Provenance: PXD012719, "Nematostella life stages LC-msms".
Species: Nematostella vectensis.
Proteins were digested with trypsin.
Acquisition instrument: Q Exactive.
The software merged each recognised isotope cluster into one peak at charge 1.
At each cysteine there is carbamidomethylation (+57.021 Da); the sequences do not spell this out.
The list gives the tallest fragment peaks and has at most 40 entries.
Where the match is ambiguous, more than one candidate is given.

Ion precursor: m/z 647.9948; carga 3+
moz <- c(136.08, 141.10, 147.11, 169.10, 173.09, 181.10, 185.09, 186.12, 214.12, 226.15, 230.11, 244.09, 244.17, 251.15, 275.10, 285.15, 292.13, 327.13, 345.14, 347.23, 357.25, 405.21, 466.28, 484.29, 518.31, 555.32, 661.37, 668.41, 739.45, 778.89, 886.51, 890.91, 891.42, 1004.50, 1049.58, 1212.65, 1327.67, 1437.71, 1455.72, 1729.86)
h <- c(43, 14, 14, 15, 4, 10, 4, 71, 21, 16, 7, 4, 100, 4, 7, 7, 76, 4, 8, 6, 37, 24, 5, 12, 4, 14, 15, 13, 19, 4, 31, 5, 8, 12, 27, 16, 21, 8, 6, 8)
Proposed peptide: NVATTQDYYFALAHTVK - 99%
Modified residues: none; Theoretical neutral mass: 1940.9632 Da; Protein: Alpha-1,4 glucan phosphorylase (NEMVEDRAFT_v1g246875, A7SR65); Residues: 46-62; Protein's organism: Nematostella vectensis; Precursor neutral mass: 1940.963 Da
Peak assignments:
- 147.11: y1
- 347.23: y3
- 484.29: y4
- 555.32: y5
- 668.41: y6
- 739.45: y7
- 886.51: y8
- 1049.58: y9
- 1212.65: y10
- 1327.67: y11
- 1455.72: y12
- 778.89: y13^2
- 214.12: b2
- 285.15: b3
- 466.28: y4-H2O
- 1437.71: y12-H2O
- 186.12: a2
- 173.09: internal AT
- 230.11: internal TQ
- 244.09: internal QD
- 327.13: internal YY
- 345.14: internal TQD
- 136.08: Y immonium